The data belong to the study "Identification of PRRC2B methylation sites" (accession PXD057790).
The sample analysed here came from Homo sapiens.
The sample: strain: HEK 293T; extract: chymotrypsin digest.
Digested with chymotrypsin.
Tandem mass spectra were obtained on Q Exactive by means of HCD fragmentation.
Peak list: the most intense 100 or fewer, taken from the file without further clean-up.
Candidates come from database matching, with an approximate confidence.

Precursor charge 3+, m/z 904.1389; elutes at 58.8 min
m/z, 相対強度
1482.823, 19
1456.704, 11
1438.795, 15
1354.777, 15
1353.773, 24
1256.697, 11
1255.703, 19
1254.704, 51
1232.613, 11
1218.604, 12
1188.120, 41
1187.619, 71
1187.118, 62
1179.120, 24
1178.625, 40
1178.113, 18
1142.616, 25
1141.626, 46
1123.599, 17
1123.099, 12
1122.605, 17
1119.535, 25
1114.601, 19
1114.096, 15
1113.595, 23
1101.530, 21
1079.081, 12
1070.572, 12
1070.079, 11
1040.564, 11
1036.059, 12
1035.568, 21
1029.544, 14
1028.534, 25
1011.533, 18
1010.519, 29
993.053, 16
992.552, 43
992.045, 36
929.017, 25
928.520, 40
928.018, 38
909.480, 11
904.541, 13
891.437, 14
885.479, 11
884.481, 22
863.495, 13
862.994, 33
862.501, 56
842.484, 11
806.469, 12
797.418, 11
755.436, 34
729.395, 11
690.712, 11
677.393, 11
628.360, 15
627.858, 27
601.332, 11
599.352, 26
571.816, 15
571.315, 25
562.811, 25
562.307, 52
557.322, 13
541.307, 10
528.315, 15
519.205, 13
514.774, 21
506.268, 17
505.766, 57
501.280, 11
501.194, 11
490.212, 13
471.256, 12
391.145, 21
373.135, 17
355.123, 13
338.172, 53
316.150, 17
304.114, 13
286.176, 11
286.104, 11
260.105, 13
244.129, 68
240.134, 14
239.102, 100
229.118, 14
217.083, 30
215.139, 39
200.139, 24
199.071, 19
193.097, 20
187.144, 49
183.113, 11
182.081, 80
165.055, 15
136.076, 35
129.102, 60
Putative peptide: TIAKNAGVEGSLIVEKIMQSSSEVGY
Certainty: 0.99
Calculated monoisotopic mass: 2709.3895 Da
Bonds covered: 21 of 25
Protein match: 60 kDa heat shock protein, mitochondrial (HSPD1, P10809)
Taxon: Homo sapiens
Precursor neutral mass: 2709.395 Da
Termini: one end was not made by the enzyme
Residues the ladder does not order: T1-I2, K4-N5, G7-V8, K16-I17
What each peak is: 136.076 [Imm-Y] | 182.081 [y(1)] | 187.144 [a(2)] | 199.071 [int. SE-H2O] | 200.139 [int. AK] | 215.139 [b(2)] | 217.083 [int. SE] | 229.118 [int. VE] | 239.102 [y(2)] | 260.105 [int. MQ] | 286.104 [int. SSE-H2O] | 286.176 [b(3)] | 304.114 [int. SSE] | 316.150 [int. SEV] | 338.172 [y(3)] | 391.145 [int. SSSE] | 471.256 [b(10)^2] | 505.766 [b(11)-H2O^2] | 506.268 [b(11)-H2O^2 isotope] | 514.774 [b(11)^2] | 528.315 [b(5)] | 562.307 [b(12)-H2O^2] | 562.811 [b(12)-H2O^2 isotope] | 571.315 [b(12)^2] | 571.816 [b(12)^2 isotope] | 599.352 [b(6)] | 627.858 [b(13)^2] | 628.360 [b(13)^2 isotope] | 677.393 [b(14)^2] | 755.436 [b(8)] | 862.501 [b(17)^2] | 884.481 [b(9)] | 885.479 [b(9) isotope] | 928.018 [b(18)^2] | 928.520 [b(18)^2 isotope] | 929.017 [b(18)^2 2nd isotope] | 992.045 [b(19)^2] | 992.552 [b(19)^2 isotope] | 993.053 [b(19)^2 2nd isotope] | 1010.519 [b(11)-H2O] | 1028.534 [b(11)] | 1029.544 [b(11) isotope] | 1035.568 [b(20)^2] | 1070.079 [b(21)-H2O^2] | 1070.572 [b(21)-H2O^2 isotope] | 1079.081 [b(21)^2] | 1113.595 [b(22)-H2O^2] | 1114.096 [b(22)-H2O^2 isotope] | 1114.601 [b(22)-H2O^2 2nd isotope] | 1122.605 [b(22)^2] | 1123.099 [b(22)^2 isotope] | 1123.599 [b(22)^2 2nd isotope] | 1141.626 [b(12)] | 1178.113 [b(23)-H2O^2] | 1178.625 [b(23)-H2O^2 isotope] | 1179.120 [b(23)-H2O^2 2nd isotope] | 1187.118 [b(23)^2] | 1187.619 [b(23)^2 isotope] | 1188.120 [b(23)^2 2nd isotope] | 1254.704 [b(13)] | 1255.703 [b(13) isotope] | 1256.697 [b(13) 2nd isotope] | 1353.773 [b(14)] | 1354.777 [b(14) isotope] | 1456.704 [y(13)] | 1482.823 [b(15)]